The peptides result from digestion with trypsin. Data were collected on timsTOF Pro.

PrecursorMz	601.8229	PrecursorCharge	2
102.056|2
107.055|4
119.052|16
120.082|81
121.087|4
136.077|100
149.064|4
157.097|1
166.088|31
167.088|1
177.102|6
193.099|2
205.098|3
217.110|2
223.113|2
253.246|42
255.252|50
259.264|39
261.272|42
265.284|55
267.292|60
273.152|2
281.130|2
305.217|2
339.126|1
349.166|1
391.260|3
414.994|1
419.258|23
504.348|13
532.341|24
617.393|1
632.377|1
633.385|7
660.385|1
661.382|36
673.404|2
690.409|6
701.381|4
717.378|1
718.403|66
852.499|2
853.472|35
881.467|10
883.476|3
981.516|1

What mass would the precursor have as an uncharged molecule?
Result 1201.631 Da; calc: (m/z − 1.00728) × 2.

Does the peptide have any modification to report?
Reportable modification: yes; a TMTpro tag on the N-terminus.

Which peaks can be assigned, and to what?
y1 +F (166.088) | b1 +[+304.2071]-N (419.258) | b2 +L (532.341) | b3 +E (661.382) | b4 +G (718.403) | b5 +Y (881.467) | y2-H2O (205.098) | b4-NH3 (701.381) | a1 (391.260) | a2 (504.348) | a3 (633.385) | a4 (690.409) | a5 (853.472) | internal VG (157.097) | imm(E) (102.056) | imm(F) (120.082) | imm(Y) (136.077) | imm(F) 13C (121.087)

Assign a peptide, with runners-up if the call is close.
#1 [+304.2071]-NLEGYVGF: confident, 98%

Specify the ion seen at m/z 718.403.
m/z 718.403 is assigned as b4, that is, the first 4 residues (NLEG), charge 1+.